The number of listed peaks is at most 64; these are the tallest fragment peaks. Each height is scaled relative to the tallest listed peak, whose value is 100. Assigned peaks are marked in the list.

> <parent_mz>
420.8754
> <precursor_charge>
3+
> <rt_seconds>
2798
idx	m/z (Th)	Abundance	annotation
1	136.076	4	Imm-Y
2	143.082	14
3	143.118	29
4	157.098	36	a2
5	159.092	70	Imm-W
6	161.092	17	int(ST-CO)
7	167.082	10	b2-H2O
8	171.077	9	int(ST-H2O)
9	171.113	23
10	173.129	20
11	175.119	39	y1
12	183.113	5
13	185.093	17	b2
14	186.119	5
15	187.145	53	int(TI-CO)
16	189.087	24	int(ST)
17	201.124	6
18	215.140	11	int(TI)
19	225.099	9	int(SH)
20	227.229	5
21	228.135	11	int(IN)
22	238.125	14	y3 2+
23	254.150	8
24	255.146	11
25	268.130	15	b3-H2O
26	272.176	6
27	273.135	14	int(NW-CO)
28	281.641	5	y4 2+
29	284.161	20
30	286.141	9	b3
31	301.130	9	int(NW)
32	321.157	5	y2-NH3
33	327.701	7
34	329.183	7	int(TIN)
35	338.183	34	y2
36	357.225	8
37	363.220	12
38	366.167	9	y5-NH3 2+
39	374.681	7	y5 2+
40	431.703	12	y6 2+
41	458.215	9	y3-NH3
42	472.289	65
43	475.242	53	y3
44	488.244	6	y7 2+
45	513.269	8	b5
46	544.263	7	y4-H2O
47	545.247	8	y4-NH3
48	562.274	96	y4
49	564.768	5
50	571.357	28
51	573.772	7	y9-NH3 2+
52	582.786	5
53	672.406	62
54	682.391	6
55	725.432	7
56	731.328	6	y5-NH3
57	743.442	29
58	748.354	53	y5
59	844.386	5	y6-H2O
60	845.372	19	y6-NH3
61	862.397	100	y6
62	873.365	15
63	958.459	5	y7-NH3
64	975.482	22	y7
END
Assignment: PSTINWSHYR - 99%
Modified residues: none
Molecular formula: C57H81N17O16
Error: -0.3 ppm
Explained intensity: 68%
Backbone bonds with an ion: 8 of 9
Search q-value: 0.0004
Observed mass: 1259.604 Da

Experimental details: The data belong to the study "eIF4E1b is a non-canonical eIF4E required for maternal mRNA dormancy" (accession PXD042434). Species: Danio rerio. The enzyme used for digestion was trypsin. The experiment used HCD for fragmentation.